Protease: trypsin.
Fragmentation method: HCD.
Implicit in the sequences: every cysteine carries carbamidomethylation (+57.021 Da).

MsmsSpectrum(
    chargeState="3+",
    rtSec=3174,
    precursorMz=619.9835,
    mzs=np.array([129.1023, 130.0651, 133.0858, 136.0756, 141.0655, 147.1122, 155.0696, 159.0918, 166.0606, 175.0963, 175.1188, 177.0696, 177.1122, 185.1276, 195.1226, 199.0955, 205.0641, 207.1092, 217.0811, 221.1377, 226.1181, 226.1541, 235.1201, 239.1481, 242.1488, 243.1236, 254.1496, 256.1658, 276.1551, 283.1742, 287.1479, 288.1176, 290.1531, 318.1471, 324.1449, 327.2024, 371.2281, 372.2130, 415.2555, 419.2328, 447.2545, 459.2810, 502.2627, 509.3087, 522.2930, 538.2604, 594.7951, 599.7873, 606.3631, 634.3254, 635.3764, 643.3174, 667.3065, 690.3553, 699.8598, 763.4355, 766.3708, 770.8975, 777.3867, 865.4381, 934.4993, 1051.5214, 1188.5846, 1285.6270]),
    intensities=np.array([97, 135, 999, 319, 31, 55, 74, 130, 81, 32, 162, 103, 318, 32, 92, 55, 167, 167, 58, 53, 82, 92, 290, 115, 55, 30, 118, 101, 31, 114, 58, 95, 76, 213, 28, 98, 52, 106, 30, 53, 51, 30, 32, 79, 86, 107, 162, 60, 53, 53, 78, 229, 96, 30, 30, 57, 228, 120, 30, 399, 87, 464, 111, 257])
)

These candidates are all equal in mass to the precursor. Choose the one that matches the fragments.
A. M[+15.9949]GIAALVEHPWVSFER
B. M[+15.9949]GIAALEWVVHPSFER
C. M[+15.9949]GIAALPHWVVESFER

C fits best. Matching the b and y ions to the spectrum gives 9 for A, 9 for B and 15 for C.

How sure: almost certain, 99%
Identified fragments: 141.0655 is b2-CH4SO; 159.0918 is immonium W; 175.1188 is y1; 177.0696 is a2; 185.1276 is int. IA; 205.0641 is b2; 217.0811 is int. ES; 226.1181 is y3^2+; 235.1201 is int. PH; 242.1488 is int. GIA; 254.1496 is b3-CH4SO; 256.1658 is int. IAA; 290.1531 is a3; 318.1471 is b3; 324.1449 is int. HW; 509.3087 is b6-CH4SO; 538.2604 is y4; 594.7951 is y9^2+; 606.3631 is b7-CH4SO; 643.3174 is y10^2+; 667.3065 is y5; 699.8598 is y11^2+; 766.3708 is y6; 770.8975 is y13^2+; 865.4381 is y7; 1051.5214 is y8; 1188.5846 is y9; 1285.6270 is y10